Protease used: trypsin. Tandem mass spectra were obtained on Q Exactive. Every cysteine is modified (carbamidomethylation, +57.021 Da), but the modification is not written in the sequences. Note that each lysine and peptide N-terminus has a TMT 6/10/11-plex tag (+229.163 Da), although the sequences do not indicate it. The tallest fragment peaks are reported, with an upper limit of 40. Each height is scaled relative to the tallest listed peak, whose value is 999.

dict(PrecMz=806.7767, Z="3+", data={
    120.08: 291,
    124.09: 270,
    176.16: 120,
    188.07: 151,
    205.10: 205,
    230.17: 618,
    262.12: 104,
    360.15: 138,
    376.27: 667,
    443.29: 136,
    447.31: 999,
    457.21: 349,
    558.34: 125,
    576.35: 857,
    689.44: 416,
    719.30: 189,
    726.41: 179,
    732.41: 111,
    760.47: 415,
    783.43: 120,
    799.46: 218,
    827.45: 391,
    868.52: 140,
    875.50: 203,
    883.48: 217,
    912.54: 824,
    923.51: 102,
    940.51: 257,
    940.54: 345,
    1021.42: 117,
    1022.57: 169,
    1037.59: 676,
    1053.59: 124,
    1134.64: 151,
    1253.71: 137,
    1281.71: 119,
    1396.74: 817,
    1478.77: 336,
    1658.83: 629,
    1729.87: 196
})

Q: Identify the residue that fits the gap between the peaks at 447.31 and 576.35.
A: Measured gap 129.04 versus residue mass 129.04: a match to glutamate (E).

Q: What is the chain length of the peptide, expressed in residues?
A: 18 amino acid residues.

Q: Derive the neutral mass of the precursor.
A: (m/z − 1.00728) × 3 = 2417.308 Da.

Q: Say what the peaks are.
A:
- 120.08: imm. F
- 230.17: cleaved tag
- 360.15: int PFD
- 376.27: y1
- 443.29: b2
- 447.31: y2
- 457.21: int PPFD
- 558.34: y3-H2O
- 576.35: y3
- 689.44: y4
- 719.30: int PPFDFD
- 726.41: b5
- 760.47: y5
- 799.46: a6
- 827.45: b6
- 875.50: y6
- 912.54: a7
- 923.51: b7-NH3
- 940.54: b7
- 1022.57: y7
- 1037.59: b8
- 1134.64: b9
- 1253.71: a10
- 1281.71: b10
- 1396.74: b11
- 1478.77: y11
- 1658.83: b13
- 1729.87: b14

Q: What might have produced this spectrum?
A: GRPGETLPPFDFDALEAK (99%)

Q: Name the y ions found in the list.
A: y1, y2, y3, y4, y5, y6, y7 and y11.

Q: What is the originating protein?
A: Pyruvate carboxylase (NEMVEDRAFT_v1g159334, A7RIZ0), residues 934 to 951.